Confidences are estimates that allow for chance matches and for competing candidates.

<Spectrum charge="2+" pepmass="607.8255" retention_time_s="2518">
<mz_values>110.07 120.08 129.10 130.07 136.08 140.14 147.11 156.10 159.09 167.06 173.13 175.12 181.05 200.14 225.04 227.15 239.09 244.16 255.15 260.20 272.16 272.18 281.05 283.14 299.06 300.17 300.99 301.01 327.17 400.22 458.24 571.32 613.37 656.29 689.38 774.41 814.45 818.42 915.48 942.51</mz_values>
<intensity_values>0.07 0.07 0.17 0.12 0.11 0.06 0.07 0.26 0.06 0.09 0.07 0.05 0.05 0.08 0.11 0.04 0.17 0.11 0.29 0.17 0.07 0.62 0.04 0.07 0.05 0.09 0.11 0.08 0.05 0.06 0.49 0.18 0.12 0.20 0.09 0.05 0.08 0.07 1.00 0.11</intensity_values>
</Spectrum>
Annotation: {"129.10": "y1-H2O+", "147.11": "y1+", "159.09": "imm. W", "260.20": "y2+", "272.18": "a2+", "300.17": "b2+", "458.24": "y7++", "656.29": "PENK[Lactyl]D internal", "689.38": "y5+", "818.42": "y6+", "915.48": "y7+"}
Interpretation: WLPENK[Lactyl]DLK [0.90]
Mods: lactylation on K6
Precursor mass error: +1.8 ppm
Intensity explained: 52%
Backbone bonds with an ion: 5 of 8
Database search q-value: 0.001
Neutral mass: 1213.636 Da

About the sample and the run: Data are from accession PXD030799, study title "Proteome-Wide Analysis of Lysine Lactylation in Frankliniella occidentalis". Species sampled: Frankliniella sp. BIOUG14947-G11. Conditions of this sample: material: whole insect; extract: anti-lactyllysine immunoaffinity enrichment. Enzymatic digestion was performed using trypsin. Mass spectrometer Q Exactive HF, fragmentation HCD.